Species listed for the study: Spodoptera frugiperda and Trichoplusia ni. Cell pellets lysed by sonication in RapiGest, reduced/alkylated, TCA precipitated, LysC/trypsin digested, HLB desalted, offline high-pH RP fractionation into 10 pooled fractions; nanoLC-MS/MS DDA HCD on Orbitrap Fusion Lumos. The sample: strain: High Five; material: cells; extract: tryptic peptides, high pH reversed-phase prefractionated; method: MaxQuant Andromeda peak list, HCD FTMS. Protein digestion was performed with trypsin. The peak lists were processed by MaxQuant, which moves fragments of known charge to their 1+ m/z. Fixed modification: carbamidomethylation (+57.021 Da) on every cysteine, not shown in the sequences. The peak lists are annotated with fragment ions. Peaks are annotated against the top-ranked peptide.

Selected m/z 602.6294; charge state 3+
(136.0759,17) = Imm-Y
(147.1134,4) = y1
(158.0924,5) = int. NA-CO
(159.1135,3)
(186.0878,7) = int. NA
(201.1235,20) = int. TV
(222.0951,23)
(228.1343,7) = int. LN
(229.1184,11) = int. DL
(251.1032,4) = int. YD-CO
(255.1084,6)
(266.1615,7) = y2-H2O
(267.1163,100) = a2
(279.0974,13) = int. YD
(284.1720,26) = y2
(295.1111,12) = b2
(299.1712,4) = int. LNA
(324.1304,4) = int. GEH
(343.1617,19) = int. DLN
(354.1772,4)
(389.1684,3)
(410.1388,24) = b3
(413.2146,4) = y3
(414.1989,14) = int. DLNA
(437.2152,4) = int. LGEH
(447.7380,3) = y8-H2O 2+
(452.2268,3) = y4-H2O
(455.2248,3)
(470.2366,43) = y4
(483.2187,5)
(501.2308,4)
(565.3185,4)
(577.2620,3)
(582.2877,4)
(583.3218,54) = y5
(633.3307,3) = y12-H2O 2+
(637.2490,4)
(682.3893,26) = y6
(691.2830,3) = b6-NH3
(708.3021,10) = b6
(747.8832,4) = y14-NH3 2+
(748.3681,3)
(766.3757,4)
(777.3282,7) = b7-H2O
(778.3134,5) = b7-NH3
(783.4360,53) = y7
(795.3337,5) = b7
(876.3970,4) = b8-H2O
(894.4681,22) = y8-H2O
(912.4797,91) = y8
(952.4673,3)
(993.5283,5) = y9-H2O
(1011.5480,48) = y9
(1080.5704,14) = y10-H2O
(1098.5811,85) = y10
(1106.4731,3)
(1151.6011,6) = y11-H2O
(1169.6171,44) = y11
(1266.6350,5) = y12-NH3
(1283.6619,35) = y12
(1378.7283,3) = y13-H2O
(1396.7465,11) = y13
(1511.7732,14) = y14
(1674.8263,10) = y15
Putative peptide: MYDLNASVETVLGEHK
Estimated probability: 99%
Modifications: none; Calculated monoisotopic mass: 1804.8665 Da; Mass error: -0.1 ppm; Share of listed intensity explained: 92%; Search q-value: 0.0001; From protein: Mitotic checkpoint protein BUB3 (LOC113506938, A0A7E5WXL3); Protein's organism: Trichoplusia ni; Order not shown by the fragments: none